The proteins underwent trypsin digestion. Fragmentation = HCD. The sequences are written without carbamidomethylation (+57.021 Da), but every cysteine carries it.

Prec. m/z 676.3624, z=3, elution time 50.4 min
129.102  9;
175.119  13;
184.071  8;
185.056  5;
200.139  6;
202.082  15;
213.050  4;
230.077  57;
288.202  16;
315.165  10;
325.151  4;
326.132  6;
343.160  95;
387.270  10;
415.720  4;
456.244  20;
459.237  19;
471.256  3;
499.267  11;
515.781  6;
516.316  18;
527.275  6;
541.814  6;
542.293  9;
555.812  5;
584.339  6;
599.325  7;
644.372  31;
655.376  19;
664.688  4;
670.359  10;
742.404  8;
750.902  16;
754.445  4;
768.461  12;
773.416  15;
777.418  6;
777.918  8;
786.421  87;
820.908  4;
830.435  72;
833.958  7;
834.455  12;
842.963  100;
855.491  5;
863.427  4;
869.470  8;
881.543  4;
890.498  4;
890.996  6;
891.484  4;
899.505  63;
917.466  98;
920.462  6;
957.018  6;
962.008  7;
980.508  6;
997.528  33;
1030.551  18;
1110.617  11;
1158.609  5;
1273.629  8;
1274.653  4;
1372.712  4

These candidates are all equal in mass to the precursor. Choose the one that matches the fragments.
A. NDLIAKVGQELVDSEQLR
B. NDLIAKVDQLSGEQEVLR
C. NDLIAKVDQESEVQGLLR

Option: B; peptide: NDLIAKVDQLSGEQEVLR.

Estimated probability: 0.99
Peak identities:
842.963 → y15++
917.466 → y8
343.160 → b3
786.421 → y14++
830.435 → y7
899.505 → y16++
230.077 → b2
997.528 → b9
644.372 → y5
456.244 → b4
459.237 → y8++
655.376 → b6
516.316 → y4
1030.551 → y9
750.902 → y13++
288.202 → y2
202.082 → a2
773.416 → y6
175.119 → y1
834.455 → y15-NH3++
1110.617 → b10
499.267 → b9++
387.270 → y3
315.165 → a3
670.359 → precursor-H2O+++
777.918 → y14-H2O++ iso1
1273.629 → y11
869.470 → b8
833.958 → y15-H2O++
599.325 → b11++
980.508 → b9-NH3
200.139 → internal AK
957.018 → y17++
890.996 → y16-NH3++
326.132 → b3-NH3
777.418 → y14-H2O++
515.781 → y9++
1158.609 → y10
555.812 → b10++
754.445 → b7
890.498 → y16-H2O++
1372.712 → y12
415.720 → y7++
213.050 → b2-NH3
325.151 → b3-H2O
820.908 → b15++
471.256 → internal KVDQ